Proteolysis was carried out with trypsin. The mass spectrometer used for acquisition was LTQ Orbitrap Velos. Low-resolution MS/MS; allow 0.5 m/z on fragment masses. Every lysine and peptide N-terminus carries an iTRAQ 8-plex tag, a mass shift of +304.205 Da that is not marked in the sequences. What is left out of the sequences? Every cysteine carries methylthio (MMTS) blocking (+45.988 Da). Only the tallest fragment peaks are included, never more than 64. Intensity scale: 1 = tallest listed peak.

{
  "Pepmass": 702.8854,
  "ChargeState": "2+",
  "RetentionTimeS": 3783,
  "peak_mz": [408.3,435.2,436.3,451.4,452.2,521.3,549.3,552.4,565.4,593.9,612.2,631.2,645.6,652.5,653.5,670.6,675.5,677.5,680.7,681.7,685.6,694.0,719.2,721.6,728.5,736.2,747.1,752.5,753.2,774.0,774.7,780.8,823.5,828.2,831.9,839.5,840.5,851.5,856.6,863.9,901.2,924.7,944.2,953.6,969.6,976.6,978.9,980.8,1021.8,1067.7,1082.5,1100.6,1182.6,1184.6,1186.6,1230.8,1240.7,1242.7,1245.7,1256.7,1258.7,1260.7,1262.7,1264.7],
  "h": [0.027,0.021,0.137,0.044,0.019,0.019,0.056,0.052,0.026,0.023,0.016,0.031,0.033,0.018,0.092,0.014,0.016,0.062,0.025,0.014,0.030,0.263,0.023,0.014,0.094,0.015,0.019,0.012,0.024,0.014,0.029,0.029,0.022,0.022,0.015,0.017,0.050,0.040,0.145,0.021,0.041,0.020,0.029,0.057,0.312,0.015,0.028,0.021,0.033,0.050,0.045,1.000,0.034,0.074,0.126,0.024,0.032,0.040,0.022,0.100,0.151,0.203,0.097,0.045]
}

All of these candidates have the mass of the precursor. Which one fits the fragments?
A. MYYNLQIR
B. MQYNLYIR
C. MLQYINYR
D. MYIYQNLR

Option C.

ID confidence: 99%
Interpreted peaks:
- y(4), 565.4
- y(5), 728.5
- y(6), 856.6
- y(7), 969.6
- b(1), 436.3
- b(2), 549.3
- b(3), 677.5
- b(4), 840.5
- b(5), 953.6
- b(6), 1067.7
- b(7), 1230.8
- y(3)-NH3, 435.2
- b(4)-NH3, 823.5
- a(1), 408.3
- prec-H2O++, 694.0